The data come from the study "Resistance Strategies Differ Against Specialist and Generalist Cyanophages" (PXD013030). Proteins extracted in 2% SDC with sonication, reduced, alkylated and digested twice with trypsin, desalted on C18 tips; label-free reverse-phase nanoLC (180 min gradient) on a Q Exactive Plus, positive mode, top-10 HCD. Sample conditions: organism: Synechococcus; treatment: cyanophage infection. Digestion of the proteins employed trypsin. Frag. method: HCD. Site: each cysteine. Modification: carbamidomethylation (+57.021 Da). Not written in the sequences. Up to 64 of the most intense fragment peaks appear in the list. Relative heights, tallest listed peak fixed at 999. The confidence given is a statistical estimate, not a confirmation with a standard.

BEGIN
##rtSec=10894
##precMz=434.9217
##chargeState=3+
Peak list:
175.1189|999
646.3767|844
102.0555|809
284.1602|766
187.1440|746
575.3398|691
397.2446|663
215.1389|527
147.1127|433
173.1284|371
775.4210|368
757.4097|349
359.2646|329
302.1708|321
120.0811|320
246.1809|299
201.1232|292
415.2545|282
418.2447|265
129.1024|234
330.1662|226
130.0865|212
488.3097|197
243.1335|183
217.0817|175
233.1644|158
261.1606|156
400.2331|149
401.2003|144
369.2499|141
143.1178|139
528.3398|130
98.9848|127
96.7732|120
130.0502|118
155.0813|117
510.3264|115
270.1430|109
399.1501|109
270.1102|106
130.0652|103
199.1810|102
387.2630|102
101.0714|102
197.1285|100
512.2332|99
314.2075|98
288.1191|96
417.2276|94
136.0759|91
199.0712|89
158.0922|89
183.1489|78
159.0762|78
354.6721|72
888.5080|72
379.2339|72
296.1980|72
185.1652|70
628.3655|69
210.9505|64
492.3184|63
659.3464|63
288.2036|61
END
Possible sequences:
* TLSLLEASELVK (prob. 99%)
Mods: none
Error: -0.7 ppm
Backbone bonds with an ion: 10 of 11
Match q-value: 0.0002
Neutral mass: 1301.743 Da
Peaks accounted for:
| m/z | ion |
|---|---|
| 102.0555 | imm E |
| 129.1024 | y_1-H2O |
| 130.0865 | y_1-NH3 |
| 147.1127 | y_1 |
| 159.0762 | internal AS |
| 173.1284 | internal LS-CO |
| 187.1440 | a_2 |
| 197.1285 | b_2-H2O |
| 199.0712 | internal SE-H2O |
| 201.1232 | internal LS |
| 215.1389 | b_2 |
| 217.0817 | internal SE |
| 243.1335 | internal LE |
| 246.1809 | y_2 |
| 270.1102 | internal EAS-H2O |
| 284.1602 | b_3-H2O |
| 288.1191 | internal EAS |
| 296.1980 | internal LSL-H2O |
| 302.1708 | b_3 |
| 314.2075 | internal LSL |
| 330.1662 | internal SEL |
| 359.2646 | y_3 |
| 387.2630 | a_4 |
| 397.2446 | b_4-H2O |
| 401.2003 | internal LEAS |
| 415.2545 | b_4 |
| 488.3097 | y_4 |
| 510.3264 | b_5-H2O |
| 528.3398 | b_5 |
| 575.3398 | y_5 |
| 628.3655 | y_6-H2O |
| 646.3767 | y_6 |
| 757.4097 | y_7-H2O |
| 775.4210 | y_7 |
| 888.5080 | y_8 |